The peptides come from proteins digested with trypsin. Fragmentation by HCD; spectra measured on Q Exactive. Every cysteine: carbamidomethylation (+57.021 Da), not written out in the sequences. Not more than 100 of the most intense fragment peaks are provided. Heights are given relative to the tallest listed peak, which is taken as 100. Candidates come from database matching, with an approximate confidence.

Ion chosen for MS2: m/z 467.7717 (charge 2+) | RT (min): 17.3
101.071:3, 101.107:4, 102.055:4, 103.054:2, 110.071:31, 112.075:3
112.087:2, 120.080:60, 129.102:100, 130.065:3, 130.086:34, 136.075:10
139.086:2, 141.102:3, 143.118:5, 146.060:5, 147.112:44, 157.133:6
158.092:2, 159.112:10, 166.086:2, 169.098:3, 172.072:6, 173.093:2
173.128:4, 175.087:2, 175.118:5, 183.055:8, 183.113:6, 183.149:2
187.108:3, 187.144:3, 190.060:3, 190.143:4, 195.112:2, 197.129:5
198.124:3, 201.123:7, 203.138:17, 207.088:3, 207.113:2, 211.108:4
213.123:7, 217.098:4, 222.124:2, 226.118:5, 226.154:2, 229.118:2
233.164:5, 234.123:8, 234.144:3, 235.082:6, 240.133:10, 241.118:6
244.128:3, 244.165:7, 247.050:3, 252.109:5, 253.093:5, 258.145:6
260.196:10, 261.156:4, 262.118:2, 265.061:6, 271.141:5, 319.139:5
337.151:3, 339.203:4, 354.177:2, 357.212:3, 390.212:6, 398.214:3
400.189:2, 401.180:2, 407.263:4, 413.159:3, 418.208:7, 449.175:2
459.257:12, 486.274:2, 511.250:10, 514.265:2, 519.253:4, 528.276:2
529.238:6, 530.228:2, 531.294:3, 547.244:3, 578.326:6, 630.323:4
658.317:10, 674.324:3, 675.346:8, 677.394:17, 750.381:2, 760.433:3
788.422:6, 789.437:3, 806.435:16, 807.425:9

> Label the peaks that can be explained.
147.112 [y(1) +K] | 260.196 [y(2) +I] | 407.263 [y(3) +F] | 261.156 [y(4)²⁺ +N] | 578.326 [y(5) +G] | 677.394 [y(6) +V] | 339.203 [y(6)²⁺] | 806.435 [y(7) +E] | 258.145 [b(2) +KE] | 357.212 [b(3) +V] | 528.276 [b(5) +GN] | 675.346 [b(6) +F] | 788.422 [b(7) +I] | 129.102 [y(1)-H2O] | 130.086 [y(1)-NH3] | 240.133 [b(2)-H2O] | 241.118 [b(2)-NH3] | 511.250 [b(5)-NH3] | 658.317 [b(6)-NH3] | 101.107 [a(1)] | 760.433 [a(7)] | 459.257 [p-NH3²⁺] | 271.141 [VGN internal] | 319.139 [GNF internal] | 418.208 [VGNF internal] | 102.055 [immonium E] | 120.080 [immonium F]

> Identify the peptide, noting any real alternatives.
KEVGNFIK
Confidence in the match: 99%

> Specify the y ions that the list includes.
y1, y2, y3, y4, y5, y6 and y7.

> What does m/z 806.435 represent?
The peak at m/z 806.435 is the ion y(7), which here means the last 7 residues (EVGNFIK), charge 1+.

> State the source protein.
Translation elongation factor 1-alpha (A9QGY8), residues 71 to 78 (other genes whose proteins hold it: 1).

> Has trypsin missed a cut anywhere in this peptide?
Cleavage did not occur after K1; the total is 1.